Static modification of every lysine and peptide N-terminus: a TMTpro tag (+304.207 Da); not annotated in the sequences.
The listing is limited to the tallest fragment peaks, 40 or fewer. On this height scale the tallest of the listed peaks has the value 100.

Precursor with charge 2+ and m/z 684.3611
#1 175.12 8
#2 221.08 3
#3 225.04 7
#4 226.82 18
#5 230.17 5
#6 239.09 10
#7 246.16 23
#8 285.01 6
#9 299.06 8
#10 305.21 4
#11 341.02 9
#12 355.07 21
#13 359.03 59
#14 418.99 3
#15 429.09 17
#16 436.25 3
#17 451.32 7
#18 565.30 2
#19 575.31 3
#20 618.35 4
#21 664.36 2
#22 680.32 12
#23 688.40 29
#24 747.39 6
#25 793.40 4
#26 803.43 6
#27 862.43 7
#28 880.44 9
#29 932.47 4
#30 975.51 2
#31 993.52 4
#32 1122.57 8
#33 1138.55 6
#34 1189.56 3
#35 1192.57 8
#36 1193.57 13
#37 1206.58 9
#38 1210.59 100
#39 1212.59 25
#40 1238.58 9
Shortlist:
* MQ[Deamidated]DLSLEAR | almost certain
PTMs: deamidation on Q2
Monoisotopic mass: 1366.7087 Da
Precursor error: -0.8 ppm
Backbone bonds with an ion: 8 of 8
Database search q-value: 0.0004
Neutral mass: 1366.708 Da
Assigned peaks:
ion	m/z
y1	175.12
y2	246.16
whole tag	305.21
b1	436.25
b2	565.30
y5	575.31
b3	680.32
y6	688.40
b4	793.40
y7	803.43
b5-H2O	862.43
b5	880.44
y8	932.47
b6-H2O	975.51
b6	993.52
b7	1122.57

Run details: Digested with trypsin. Acquired on Orbitrap Fusion Lumos.